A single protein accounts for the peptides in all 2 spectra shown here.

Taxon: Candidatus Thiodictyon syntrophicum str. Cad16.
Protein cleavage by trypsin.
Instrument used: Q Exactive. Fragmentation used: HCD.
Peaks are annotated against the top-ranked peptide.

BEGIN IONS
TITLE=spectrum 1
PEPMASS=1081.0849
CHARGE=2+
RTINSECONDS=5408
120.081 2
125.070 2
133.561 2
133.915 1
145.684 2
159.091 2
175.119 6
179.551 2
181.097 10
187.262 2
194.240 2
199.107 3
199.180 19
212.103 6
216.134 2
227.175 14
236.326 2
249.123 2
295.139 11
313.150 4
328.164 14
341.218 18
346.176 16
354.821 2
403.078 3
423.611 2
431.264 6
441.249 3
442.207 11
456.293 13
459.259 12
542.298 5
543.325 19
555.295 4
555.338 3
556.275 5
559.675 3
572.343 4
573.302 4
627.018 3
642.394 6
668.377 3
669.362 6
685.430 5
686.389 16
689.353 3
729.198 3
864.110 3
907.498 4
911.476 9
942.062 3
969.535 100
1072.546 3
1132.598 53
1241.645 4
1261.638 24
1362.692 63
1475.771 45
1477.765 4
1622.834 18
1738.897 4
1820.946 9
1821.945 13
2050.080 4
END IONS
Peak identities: 175.119 y1 | 456.293 y4 | 543.325 y5 | 642.394 y6 | 969.535 y9 | 1132.598 y10 | 1261.638 y11 | 1362.692 y12 | 1475.771 y13 | 1622.834 y14 | 1820.946 y16 | 227.175 b2 | 341.218 b3 | 686.389 b6 | 668.377 b6-H2O | 669.362 b6-NH3 | 199.180 a2 | 181.097 int PT-H2O | 199.107 int PT | 212.103 int NP | 249.123 int TF | 295.139 int NPT-H2O | 313.150 int NPT | 328.164 int PTF-H2O | 346.176 int PTF | 459.259 int PTFI | 689.353 int PTFITE | 120.081 F immonium | 1821.945 y16 13C
Possible peptides:
1. LINPTFITEYPTEVSPLAR (very strong)

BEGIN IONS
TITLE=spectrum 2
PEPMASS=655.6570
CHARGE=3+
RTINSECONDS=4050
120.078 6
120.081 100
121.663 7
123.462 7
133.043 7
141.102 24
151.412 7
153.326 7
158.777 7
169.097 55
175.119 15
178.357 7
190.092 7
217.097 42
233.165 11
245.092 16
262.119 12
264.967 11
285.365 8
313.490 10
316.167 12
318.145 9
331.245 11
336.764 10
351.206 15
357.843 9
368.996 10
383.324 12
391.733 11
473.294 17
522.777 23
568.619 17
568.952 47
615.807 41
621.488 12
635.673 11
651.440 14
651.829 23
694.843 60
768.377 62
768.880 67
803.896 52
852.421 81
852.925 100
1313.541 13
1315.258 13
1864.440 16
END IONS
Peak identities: 175.119 y1 | 473.294 y4 | 351.206 y6++ | 522.777 y9++ | 615.807 y11++ | 694.843 y13++ | 768.377 y14++ | 803.896 y15++ | 852.421 y16++ | 568.619 y16+++ | 262.119 b2 | 245.092 b2-NH3 | 141.102 int PA-CO | 169.097 int PA | 316.167 int PAF | 120.081 F immonium | 768.880 y14++ 13C | 852.925 y16++ 13C
Possible peptides:
1. FNPAFSAADIDDLDAARR (very strong)

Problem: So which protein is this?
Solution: Lysine--tRNA ligase (lysS, A0A2K8U624).

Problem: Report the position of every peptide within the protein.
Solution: FNPAFSAADIDDLDAARR (330-347), LINPTFITEYPTEVSPLAR (378-396).

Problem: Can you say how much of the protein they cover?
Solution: Of 499 residues, they cover 37 (7%).